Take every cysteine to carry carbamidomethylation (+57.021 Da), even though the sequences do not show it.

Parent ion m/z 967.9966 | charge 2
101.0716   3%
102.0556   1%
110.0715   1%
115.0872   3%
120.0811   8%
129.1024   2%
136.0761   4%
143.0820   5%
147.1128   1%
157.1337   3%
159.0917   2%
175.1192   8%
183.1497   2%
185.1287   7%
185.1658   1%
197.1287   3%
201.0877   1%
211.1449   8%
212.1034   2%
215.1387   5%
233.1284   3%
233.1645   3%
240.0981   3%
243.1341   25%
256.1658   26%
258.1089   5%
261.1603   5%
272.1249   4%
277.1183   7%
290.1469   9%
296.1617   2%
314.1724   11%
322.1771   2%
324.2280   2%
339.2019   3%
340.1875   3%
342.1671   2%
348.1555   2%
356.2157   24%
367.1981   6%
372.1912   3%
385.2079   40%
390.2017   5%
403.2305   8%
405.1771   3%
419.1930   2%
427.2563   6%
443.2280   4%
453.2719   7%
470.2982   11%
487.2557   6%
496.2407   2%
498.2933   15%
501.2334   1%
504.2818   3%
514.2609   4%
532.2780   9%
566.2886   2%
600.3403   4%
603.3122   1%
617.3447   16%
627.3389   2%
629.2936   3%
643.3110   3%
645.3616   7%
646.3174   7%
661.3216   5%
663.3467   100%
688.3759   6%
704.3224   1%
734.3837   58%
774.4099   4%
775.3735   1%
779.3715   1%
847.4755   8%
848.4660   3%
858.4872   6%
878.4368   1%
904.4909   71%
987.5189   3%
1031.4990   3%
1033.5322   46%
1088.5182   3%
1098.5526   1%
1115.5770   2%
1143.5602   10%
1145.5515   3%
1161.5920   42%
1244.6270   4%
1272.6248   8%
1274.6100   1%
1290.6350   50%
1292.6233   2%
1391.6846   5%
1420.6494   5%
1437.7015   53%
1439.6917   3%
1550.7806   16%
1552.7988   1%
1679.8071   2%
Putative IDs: {"AALELFEQEGLAPYLS[+27.9949]R": "very likely"}
Formula: C88H135N21O28
Bonds covered: 15 of 16
Species: Escherichia coli
Neutral mass: 1933.979 Da
Identified fragments: 663.3467: y(5) | 904.4909: y(8) | 734.3837: y(6) | 1437.7015: y(12) | 1290.6350: y(11) | 1033.5322: y(9) | 1161.5920: y(10) | 385.2079: b(4) | 256.1658: b(3) | 243.1341: int LE | 356.2157: int LEL | 1550.7806: y(13) | 498.2933: b(5) | 314.1724: int ALE | 470.2982: a(5) | 290.1469: y(2) | 403.2305: y(3) | 175.1192: y(1) | 847.4755: y(7) | 120.0811: Imm-F | 645.3616: b(6) | 646.3174: y(5)-17 | 185.1287: int AL | 277.1183: int FE | 367.1981: b(4)-18 | 427.2563: int ALEL | 143.0820: b(2) | 215.1387: int LE-28 | 390.2017: int ELF | 261.1603: int LF | 258.1089: int EQ | 136.0761: Imm-Y | 774.4099: b(7) | 101.0716: Imm-Q | 115.0872: a(2) | 157.1337: int AL-28 | 1088.5182: b(10) | 339.2019: int GLAP | 240.0981: int EQ-18 | 233.1645: int LF-28 | 405.1771: int FEQ | 1031.4990: b(9) | 372.1912: int ELF-18 | 296.1617: int ALE-18 | 566.2886: y(4) | 102.0556: Imm-E

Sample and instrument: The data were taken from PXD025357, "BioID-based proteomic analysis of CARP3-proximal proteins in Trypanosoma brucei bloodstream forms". Derived from Trypanosoma brucei. Recorded for this sample: material: cells; time: bloodstream form. Protein digestion was performed with trypsin. MS used: Q Exactive. Processing: isotope clusters collapsed and converted to charge 1; other peaks left as measured.